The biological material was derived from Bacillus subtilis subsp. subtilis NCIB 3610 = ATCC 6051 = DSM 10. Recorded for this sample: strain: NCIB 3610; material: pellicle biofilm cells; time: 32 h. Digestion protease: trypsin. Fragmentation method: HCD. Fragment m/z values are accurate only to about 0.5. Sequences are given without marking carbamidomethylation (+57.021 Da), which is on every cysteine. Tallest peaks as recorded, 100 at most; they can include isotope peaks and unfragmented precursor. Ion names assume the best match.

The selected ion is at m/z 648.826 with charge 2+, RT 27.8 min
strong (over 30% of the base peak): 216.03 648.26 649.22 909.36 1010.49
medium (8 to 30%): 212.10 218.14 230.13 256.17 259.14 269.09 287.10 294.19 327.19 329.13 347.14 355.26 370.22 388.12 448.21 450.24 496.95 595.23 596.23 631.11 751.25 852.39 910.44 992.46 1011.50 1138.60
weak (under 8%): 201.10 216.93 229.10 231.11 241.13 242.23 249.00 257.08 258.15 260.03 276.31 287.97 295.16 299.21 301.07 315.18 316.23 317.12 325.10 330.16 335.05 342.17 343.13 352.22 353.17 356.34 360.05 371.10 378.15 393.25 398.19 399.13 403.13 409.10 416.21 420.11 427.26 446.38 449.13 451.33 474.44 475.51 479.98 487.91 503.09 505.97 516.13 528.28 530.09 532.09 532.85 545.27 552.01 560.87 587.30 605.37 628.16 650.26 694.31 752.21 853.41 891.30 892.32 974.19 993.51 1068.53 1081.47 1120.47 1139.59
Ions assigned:
- 218.14: y2 +AK
- 347.14: y3 +E
- 448.21: y4 +T
- 595.23: y5 +F
- 694.31: y6 +V
- 751.25: y7 +G
- 852.39: y8 +T
- 909.36: y9 +G
- 1010.49: y10 +T
- 1081.47: y11 +A
- 1138.60: y12 +G
- 605.37: y13(2+) +A
- 216.03: b3 +SAG
- 287.10: b4 +A
- 388.12: b5 +T
- 201.10: y2-NH3
- 329.13: y3-H2O
- 446.38: y9-H2O(2+)
- 992.46: y10-H2O
- 1120.47: y12-H2O
- 269.09: b4-H2O
- 370.22: b5-H2O
- 528.28: b7-H2O
- 259.14: a4
- 360.05: a5
- 371.10: b5-H2O iso1
- 449.13: y4 iso1
- 596.23: y5 iso1
- 752.21: y7 iso1
- 853.41: y8 iso1
- 910.44: y9 iso1
- 1011.50: y10 iso1
- 1139.59: y12 iso1
Putative peptide: SAGATGTGVFTEAK
Assignment confidence: 0.99
Runners-up: none found
Molecular formula: C55H89N15O21
Calculated monoisotopic mass: 1295.6357 Da
Protein match: ABC transporter guanosine-binding protein NupN (nupN, O05252)
Protein positions: 230-243
Species: Bacillus subtilis
Measured neutral mass: 1295.637 Da